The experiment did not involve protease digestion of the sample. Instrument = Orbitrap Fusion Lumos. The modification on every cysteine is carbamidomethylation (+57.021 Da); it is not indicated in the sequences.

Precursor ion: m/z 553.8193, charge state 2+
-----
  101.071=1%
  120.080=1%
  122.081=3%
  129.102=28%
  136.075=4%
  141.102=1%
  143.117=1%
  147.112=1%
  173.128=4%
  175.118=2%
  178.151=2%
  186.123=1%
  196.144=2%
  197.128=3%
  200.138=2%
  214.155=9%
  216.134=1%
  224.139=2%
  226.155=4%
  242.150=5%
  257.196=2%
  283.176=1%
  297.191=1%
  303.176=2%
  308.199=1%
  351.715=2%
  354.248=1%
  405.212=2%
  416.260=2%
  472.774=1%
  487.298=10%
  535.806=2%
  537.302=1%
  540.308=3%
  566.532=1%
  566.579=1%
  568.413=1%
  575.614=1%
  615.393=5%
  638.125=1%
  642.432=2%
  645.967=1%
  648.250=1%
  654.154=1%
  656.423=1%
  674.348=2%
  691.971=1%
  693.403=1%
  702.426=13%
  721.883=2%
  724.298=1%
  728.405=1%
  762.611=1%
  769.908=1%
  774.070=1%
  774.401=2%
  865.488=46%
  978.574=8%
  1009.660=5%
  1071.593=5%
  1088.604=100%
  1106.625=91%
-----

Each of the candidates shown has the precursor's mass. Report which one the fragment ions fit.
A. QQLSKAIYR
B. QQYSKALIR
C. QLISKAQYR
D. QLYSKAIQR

Final answer: D, QLYSKAIQR. Matched b and y ions by option: 2 for A, 2 for B, 4 for C and 12 for D.

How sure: near certain, 99%
Assignments:
* 101.071 = a(1)
* 136.075 = Imm-Y
* 175.118 = y(1)
* 214.155 = a(2)
* 224.139 = b(2)-H2O
* 242.150 = b(2)
* 303.176 = y(2)
* 308.199 = y(5)++
* 351.715 = y(6)++
* 405.212 = b(3)
* 416.260 = y(3)
* 487.298 = y(4)
* 615.393 = y(5)
* 674.348 = b(6)-NH3
* 702.426 = y(6)
* 865.488 = y(7)
* 978.574 = y(8)
* 1106.625 = prec